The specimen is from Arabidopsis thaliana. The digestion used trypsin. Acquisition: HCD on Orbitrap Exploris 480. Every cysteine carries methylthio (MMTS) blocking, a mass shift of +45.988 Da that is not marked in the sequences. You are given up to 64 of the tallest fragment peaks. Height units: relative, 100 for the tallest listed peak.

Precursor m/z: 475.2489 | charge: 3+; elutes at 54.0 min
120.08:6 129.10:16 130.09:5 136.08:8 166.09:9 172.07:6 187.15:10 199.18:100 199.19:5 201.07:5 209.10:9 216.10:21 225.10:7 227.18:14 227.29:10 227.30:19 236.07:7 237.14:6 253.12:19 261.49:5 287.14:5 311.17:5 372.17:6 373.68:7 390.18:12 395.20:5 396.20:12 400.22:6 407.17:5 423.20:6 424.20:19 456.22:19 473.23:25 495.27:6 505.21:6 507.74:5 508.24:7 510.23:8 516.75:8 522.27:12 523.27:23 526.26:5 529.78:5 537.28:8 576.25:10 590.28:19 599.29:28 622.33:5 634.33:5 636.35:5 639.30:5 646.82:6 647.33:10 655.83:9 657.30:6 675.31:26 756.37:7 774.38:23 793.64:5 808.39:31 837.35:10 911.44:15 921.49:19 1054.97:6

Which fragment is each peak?
m/z 120.08: immonium F
m/z 166.09: y_1
m/z 199.18: a_2
m/z 209.10: internal-AH
m/z 216.10: internal-TN
m/z 225.10: internal-HS
m/z 227.18: b_2
m/z 237.14: internal-HV
m/z 253.12: y_2
m/z 287.14: internal-TNA
m/z 372.17: y_3-H2O
m/z 390.18: y_3
m/z 400.22: internal-ITNA
m/z 423.20: internal-VADH
m/z 424.20: internal-TNAH
m/z 456.22: y_8²⁺
m/z 505.21: y_4
m/z 576.25: y_5
m/z 590.28: y_11-H2O²⁺
m/z 599.29: y_11²⁺
m/z 646.82: y_12-H2O²⁺
m/z 655.83: y_12²⁺
m/z 657.30: y_6-H2O
m/z 675.31: y_6
m/z 756.37: y_7-H2O
m/z 774.38: y_7
m/z 911.44: y_8

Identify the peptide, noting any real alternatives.
IITNAHVVADHSF, probability 0.99

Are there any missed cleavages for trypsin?
Zero.